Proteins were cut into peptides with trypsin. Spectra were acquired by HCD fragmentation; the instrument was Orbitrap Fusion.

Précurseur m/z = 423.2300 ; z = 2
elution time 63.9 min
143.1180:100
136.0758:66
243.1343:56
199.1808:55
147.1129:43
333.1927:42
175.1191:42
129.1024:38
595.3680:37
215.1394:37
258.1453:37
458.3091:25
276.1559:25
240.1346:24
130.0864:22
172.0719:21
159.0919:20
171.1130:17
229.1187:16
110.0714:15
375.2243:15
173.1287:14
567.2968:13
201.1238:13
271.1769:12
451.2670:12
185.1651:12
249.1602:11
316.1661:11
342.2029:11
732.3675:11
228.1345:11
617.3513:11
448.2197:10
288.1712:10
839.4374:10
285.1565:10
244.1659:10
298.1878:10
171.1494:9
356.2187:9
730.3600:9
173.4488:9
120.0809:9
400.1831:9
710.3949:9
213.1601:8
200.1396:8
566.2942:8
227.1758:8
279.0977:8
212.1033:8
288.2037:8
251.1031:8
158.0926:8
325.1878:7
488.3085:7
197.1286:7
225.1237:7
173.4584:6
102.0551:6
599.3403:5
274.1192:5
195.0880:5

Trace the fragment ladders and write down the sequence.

The neutral mass is 844.445 Da for the 2+ precursor at m/z 423.2300.

y series from the C-terminal end, starting value H2O + H+ (19.018):
y1 147.1129: +128.0951 = K
y2 333.1927: +186.0798 = W
y3 448.2197: +115.0270 = D
y? 732.3675: +284.1478 = a gap that could be Q + R
Whole peptide (MH+) minus the last y ion: 113.09 = L/I

We read the b series from the N-terminus, starting from a proton (1.007):
b2 171.1130: +170.1057 = a gap that could be A + V, or G + L/I
b3 285.1565: +114.0435 = N

Joining the ladders at b 171.1130 and y 732.3675: 57.02 = G
Joining the ladders at b 285.1565 and y 448.2197: 113.08 = L/I

It matches IGNLDWK, which is 844.444 Da by calculation. The masses do not tell L from I, so that choice is not read from the ladders.

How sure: 0.99
Interpreted peaks: 129.1024 = y1-H2O; 130.0864 = y1-NH3; 143.1180 = a2; 147.1129 = y1; 159.0919 = immonium W; 171.1130 = b2; 285.1565 = b3; 316.1661 = y2-NH3; 333.1927 = y2; 400.1831 = internal GNLD; 448.2197 = y3; 732.3675 = y6